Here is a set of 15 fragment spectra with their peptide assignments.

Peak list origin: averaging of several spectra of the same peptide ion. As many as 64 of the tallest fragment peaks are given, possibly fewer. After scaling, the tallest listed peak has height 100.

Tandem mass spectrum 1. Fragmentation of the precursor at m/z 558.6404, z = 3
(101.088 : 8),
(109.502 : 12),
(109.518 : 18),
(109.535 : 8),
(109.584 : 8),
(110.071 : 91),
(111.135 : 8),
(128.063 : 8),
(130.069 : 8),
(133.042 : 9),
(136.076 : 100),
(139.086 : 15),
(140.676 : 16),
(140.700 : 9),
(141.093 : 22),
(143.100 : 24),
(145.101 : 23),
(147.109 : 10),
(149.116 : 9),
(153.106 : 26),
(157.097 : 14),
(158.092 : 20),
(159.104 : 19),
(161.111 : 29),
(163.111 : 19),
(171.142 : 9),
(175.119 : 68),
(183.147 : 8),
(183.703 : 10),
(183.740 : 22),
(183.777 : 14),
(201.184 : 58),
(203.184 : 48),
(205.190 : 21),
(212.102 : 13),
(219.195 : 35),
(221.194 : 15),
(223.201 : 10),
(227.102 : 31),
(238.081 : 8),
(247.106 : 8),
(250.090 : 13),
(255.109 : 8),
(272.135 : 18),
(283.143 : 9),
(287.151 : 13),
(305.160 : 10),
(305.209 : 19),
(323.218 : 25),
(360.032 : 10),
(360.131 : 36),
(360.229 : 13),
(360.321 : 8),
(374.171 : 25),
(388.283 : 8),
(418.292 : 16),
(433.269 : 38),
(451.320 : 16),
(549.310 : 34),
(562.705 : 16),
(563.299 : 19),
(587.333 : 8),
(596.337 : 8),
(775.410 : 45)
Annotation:
y1	175.119
y4	549.310
y6	775.410
b1	433.269
b2	596.337
b6²⁺	563.299
y1-NH3	158.092
y2-NH3	272.135
int PEF	374.171
immonium Y	136.076
whole tag	305.209
Best hit: [iTRAQ8plex]-QYFRPEFLNR (confidence 99%)

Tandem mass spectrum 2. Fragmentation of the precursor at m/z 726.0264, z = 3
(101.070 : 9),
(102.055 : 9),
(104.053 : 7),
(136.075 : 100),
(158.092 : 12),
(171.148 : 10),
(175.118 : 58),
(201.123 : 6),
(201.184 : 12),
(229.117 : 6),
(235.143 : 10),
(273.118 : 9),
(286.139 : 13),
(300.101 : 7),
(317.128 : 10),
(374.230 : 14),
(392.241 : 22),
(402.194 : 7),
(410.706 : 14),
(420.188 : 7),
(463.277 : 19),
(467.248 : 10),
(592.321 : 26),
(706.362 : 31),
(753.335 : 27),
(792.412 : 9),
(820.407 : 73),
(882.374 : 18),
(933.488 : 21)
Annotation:
y1	175.118
y6	753.335
y7	882.374
b1	392.241
b2	463.277
b3	592.321
b4	706.362
b5	820.407
b6	933.488
y1-NH3	158.092
y2-NH3	273.118
y3-NH3	420.188
a5	792.412
int VE-CO	201.123
int VE	229.117
int VEG	286.139
int GMQ	317.128
immonium Q	101.070
immonium E	102.055
immonium M	104.053
immonium Y	136.075
Best hit: [iTRAQ8plex]-SAENNLYVVEGMQFDR (confidence 99%)

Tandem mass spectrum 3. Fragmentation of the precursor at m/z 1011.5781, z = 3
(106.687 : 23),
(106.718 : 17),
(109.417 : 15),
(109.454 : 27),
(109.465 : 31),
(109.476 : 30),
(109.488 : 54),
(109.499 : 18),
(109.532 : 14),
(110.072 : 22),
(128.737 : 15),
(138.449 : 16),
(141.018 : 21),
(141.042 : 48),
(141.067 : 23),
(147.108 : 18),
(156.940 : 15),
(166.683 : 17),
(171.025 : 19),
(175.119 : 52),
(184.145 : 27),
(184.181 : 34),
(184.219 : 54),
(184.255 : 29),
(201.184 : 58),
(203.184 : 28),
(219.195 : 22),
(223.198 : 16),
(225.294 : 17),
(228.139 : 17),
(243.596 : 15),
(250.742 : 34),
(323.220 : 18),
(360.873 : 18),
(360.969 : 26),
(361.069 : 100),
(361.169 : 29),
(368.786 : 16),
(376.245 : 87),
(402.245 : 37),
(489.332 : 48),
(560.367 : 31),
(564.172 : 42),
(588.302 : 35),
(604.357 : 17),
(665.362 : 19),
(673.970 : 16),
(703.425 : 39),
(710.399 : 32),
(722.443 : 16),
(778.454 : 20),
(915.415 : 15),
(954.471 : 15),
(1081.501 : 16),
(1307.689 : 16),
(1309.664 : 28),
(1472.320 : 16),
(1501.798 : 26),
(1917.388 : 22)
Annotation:
y1	175.119
y4	402.245
y6	588.302
y15	1501.798
b1	376.245
b2	489.332
b3	560.367
Best hit: [iTRAQ8plex]-ALALGASGIFIGRPVVFSLAAEGEAGVR (confidence 90%)

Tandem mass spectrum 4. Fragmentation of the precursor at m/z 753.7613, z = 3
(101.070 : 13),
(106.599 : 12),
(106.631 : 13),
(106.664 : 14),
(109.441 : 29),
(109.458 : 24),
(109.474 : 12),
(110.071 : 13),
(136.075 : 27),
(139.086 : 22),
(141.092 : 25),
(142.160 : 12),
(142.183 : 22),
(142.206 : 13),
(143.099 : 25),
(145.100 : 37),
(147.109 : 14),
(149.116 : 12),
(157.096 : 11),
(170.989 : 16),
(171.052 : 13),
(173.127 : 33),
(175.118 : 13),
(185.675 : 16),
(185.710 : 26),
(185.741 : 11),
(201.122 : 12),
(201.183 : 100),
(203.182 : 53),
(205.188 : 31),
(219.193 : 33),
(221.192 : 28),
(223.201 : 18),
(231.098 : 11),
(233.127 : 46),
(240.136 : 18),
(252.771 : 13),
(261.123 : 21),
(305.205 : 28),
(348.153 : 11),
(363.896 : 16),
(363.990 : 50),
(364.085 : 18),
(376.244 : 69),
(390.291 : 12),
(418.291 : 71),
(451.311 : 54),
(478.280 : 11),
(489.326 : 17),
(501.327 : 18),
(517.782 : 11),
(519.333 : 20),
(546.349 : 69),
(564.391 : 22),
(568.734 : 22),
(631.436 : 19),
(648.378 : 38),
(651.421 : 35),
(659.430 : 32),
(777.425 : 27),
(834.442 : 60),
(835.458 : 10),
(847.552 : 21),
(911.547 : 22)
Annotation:
y1	451.311
y2	564.391
y3	651.421
y5	911.547
b1	418.291
b2	519.333
b3	648.378
b4	777.425
b5	834.442
b2-H2O	501.327
a1	390.291
int PYS	348.153
immonium Q	101.070
immonium Y	136.075
whole tag	305.205
b5+i	835.458
Best hit: [iTRAQ8plex]-ITEEGVTVSQPYSLK[iTRAQ8plex] (confidence 99%)

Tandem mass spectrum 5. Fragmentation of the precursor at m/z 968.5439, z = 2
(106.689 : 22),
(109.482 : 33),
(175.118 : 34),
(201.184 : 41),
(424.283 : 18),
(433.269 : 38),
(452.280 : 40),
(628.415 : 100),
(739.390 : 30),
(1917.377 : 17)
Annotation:
y1	175.118
y6	628.415
b1	452.280
b4	739.390
a1	424.283
Best hit: [iTRAQ8plex]-FASEVAGVQDLGILGR (confidence 90%)

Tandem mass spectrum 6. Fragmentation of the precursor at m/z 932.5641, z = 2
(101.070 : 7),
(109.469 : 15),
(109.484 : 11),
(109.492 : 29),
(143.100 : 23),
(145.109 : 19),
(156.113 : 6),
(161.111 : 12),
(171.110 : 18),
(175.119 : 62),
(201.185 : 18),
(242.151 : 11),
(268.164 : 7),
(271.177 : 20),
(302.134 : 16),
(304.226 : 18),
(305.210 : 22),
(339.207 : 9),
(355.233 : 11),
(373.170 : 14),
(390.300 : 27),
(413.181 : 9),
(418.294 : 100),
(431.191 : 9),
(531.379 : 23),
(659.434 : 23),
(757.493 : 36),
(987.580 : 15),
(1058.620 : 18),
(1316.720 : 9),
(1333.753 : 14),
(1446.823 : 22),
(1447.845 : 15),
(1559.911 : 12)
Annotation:
y1	175.119
y7	757.493
y9	987.580
y10	1058.620
y12	1333.753
y13	1446.823
b1	418.294
b2	531.379
b3	659.434
y2-NH3	271.177
y12-NH3	1316.720
b12-NH3	1559.911
a1	390.300
int IQ	242.151
int ATE	302.134
int ATEA	373.170
immonium Q	101.070
whole tag	305.210
y13+i	1447.845
Best hit: [iTRAQ8plex]-IIQFATEAAITILR (confidence 99%)

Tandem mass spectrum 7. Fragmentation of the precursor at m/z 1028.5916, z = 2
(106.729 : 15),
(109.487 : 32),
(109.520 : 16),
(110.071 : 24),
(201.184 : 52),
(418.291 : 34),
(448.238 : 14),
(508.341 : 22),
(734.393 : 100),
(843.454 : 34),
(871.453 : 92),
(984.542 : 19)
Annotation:
y2	508.341
b1	418.291
b5	734.393
b6	871.453
b7	984.542
a6	843.454
immonium H	110.071
Best hit: [iTRAQ8plex]-LSGGDHIHAGTVVGK[iTRAQ8plex] (confidence 90%)

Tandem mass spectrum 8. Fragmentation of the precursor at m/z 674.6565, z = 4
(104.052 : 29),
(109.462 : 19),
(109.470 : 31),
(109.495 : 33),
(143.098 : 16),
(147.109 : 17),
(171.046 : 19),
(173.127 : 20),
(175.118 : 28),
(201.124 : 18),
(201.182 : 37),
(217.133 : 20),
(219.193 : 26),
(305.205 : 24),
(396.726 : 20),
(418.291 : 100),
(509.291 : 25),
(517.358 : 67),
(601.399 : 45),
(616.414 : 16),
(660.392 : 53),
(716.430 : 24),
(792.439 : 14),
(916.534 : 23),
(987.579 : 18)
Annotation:
y1	175.118
y5	601.399
y6	716.430
y8	916.534
y9	987.579
b1	418.291
b2	517.358
b3	616.414
int TV-CO	173.127
int TV	201.124
int PFK[iTRAQ8plex]D	792.439
immonium M	104.052
whole tag	305.205
Best hit: [iTRAQ8plex]-LVVGMPFK[iTRAQ8plex]DLATVDSILLR (confidence 90%)

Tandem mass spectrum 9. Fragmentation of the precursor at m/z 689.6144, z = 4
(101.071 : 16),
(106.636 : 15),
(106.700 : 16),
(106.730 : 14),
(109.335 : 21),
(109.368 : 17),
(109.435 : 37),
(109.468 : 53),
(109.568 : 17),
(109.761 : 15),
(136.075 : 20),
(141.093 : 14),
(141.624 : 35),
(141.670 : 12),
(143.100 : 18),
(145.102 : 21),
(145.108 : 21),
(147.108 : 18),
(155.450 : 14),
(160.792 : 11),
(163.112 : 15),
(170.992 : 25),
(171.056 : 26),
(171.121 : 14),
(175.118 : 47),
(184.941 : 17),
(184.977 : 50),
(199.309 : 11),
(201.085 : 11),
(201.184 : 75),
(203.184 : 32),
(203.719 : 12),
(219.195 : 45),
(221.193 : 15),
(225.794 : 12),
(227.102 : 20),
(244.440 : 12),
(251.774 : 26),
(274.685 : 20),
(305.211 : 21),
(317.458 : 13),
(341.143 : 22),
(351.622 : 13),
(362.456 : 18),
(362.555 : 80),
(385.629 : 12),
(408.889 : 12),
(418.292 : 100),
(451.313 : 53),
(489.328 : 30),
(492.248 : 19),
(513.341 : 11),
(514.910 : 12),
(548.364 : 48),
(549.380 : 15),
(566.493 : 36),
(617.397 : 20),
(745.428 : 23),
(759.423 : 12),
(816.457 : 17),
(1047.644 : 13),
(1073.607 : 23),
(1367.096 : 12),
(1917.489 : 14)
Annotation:
y1	451.313
y2	548.364
y2²⁺	274.685
b1	418.292
b2	489.328
y5-H2O	759.423
int PEN	341.143
immonium Q	101.071
immonium Y	136.075
whole tag	305.211
Best hit: [iTRAQ8plex]-IAQQALSPENTYGVDSGGDPK[iTRAQ8plex] (confidence 90%)

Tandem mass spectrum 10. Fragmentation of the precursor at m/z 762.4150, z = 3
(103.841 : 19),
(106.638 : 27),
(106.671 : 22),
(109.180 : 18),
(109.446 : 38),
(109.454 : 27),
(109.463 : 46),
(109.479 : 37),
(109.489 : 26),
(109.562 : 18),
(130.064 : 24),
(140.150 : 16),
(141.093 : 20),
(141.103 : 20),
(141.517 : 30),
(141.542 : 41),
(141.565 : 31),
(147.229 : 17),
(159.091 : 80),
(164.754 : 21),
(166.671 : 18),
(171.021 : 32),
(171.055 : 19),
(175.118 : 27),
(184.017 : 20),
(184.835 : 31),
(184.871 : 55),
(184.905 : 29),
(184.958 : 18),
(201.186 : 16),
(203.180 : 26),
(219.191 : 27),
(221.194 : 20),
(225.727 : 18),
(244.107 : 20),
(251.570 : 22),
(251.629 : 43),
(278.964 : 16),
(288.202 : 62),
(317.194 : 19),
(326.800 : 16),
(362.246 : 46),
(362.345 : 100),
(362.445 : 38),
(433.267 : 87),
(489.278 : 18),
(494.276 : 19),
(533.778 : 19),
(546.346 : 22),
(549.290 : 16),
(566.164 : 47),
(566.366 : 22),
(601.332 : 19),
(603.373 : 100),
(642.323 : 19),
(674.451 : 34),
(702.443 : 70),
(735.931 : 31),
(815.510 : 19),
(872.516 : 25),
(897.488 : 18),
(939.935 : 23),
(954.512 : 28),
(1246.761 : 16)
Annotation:
y1	175.118
y2	288.202
y5	601.332
y8	897.488
y9	954.512
b1	433.267
b2	546.346
b3	603.373
b4	702.443
b5	815.510
y10-NH3²⁺	533.778
a4	674.451
immonium W	159.091
Best hit: [iTRAQ8plex]-QIGVIGWGSQ[Deamidated]GPAQAQNLR (confidence 98%)

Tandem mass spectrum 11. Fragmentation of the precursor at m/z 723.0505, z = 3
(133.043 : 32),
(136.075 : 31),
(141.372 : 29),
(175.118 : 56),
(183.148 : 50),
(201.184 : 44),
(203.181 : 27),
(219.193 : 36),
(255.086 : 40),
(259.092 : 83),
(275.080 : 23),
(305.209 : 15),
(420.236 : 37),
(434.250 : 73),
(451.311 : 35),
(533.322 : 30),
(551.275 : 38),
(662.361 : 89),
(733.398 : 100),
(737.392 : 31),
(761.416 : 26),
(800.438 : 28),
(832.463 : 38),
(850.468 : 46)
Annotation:
y1	175.118
y6	737.392
y7	850.468
b1	434.250
b2	533.322
b3	662.361
b4	733.398
b5	832.463
immonium C(cam)	133.043
immonium Y	136.075
whole tag	305.209
Best hit: [iTRAQ8plex]-EVEAVC[Carbamidomethyl]N[Deamidated]PIITAVYQR (confidence 99%)

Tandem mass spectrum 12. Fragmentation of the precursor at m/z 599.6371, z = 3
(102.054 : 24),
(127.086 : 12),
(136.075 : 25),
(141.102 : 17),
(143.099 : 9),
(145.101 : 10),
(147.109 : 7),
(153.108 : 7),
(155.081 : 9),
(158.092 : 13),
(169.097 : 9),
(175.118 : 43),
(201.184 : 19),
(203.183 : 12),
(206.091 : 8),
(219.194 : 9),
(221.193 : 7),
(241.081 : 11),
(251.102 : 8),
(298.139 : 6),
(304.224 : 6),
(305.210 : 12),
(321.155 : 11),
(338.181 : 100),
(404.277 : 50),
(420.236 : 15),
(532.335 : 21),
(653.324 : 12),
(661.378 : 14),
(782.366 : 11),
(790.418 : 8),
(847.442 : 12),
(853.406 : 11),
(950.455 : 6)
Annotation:
y1	175.118
y2	338.181
y5	653.324
y6	782.366
y7	853.406
y8	950.455
b1	404.277
b2	532.335
b3	661.378
b4	790.418
b5	847.442
y1-NH3	158.092
y2-NH3	321.155
int GP-CO	127.086
int PA-CO	141.102
int GP	155.081
int PA	169.097
int PAE	298.139
immonium E	102.054
immonium Y	136.075
whole tag	305.210
Best hit: [iTRAQ8plex]-VQEEGPAESLDYR (confidence 99%)

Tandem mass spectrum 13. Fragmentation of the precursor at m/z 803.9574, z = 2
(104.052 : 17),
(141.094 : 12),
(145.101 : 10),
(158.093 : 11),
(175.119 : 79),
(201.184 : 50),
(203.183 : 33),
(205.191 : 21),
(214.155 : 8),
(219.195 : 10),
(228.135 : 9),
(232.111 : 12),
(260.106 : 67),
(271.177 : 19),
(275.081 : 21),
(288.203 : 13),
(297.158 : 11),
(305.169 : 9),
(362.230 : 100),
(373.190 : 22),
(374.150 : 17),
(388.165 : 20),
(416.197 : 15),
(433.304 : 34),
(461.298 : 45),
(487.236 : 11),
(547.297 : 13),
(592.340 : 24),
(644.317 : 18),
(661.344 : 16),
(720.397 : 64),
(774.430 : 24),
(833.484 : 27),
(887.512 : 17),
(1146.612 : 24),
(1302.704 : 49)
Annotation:
y1	175.119
y2	288.203
y4	547.297
y5	661.344
y6	774.430
y7	887.512
y9	1146.612
b1	362.230
b2	461.298
b3	592.340
b4	720.397
b5	833.484
y1-NH3	158.093
y2-NH3	271.177
y5-NH3	644.317
b9-NH3	1302.704
a2	433.304
int LN	228.135
int MQ-CO	232.111
int MQ	260.106
int NC[Carbamidomethyl]	275.081
int MQI	373.190
int NC[Carbamidomethyl]V	374.150
int LNC[Carbamidomethyl]	388.165
int LNC[Carbamidomethyl]V	487.236
immonium M	104.052
Best hit: [iTRAQ8plex]-GVMQILNC[Carbamidomethyl]VIR (confidence 99%)

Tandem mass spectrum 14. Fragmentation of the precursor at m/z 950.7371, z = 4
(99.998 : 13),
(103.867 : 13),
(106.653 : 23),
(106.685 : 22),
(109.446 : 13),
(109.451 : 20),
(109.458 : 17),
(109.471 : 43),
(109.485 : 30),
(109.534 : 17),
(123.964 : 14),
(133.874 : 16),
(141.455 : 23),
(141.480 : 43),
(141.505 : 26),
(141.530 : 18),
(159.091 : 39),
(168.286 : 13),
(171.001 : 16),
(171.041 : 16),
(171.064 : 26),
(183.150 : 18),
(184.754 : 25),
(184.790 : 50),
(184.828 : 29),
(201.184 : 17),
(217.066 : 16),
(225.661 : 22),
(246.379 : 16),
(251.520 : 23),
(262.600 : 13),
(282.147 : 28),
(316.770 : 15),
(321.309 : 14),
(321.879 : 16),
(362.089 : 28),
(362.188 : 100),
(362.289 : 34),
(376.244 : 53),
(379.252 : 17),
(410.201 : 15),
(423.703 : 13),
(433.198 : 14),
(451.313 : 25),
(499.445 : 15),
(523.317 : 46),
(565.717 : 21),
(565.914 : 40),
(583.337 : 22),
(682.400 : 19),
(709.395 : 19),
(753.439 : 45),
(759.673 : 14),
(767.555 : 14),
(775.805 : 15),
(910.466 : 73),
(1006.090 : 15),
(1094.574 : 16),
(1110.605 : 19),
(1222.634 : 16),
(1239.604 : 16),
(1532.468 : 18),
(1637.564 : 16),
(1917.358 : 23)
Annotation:
y5	583.337
y6	682.400
y7	753.439
y10	1110.605
y11	1239.604
b1	376.244
b2	523.317
b3	709.395
b5	910.466
b7	1094.574
b8	1222.634
immonium W	159.091
Best hit: [iTRAQ8plex]-AFWSNIAQPTTLEMEPINNVEELDAVLSHAR (confidence 90%)

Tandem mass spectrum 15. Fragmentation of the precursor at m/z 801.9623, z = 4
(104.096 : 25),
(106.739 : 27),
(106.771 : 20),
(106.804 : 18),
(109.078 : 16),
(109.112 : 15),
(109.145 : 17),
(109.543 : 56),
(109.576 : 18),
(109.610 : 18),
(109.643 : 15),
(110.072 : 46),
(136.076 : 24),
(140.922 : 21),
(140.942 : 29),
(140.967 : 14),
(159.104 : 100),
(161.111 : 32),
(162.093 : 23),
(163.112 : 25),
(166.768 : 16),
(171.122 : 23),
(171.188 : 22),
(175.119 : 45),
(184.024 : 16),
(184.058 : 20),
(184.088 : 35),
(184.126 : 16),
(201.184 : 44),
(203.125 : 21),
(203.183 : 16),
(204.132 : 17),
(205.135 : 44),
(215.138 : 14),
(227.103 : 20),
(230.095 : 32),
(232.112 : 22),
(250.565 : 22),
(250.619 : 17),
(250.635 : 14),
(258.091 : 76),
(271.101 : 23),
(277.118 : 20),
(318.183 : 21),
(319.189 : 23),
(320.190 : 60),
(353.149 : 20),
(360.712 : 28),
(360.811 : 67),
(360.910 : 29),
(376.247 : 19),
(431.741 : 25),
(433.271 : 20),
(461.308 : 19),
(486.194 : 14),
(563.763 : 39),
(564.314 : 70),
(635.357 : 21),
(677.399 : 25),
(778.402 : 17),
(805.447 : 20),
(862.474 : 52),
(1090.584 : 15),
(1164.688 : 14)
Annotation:
y1	175.119
y5	635.357
y5²⁺	318.183
y7	1164.688
b1	376.247
b2	433.271
b3	564.314
b4	677.399
b5	805.447
b6	862.474
b8	1090.584
immonium Y	136.076
Best hit: [iTRAQ8plex]-AGMLQGVEIALGLPEGSLPK[iTRAQ8plex]PVYTR (confidence 90%)

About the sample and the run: The sample was sourced from Arabidopsis thaliana. The fragmentation method was HCD.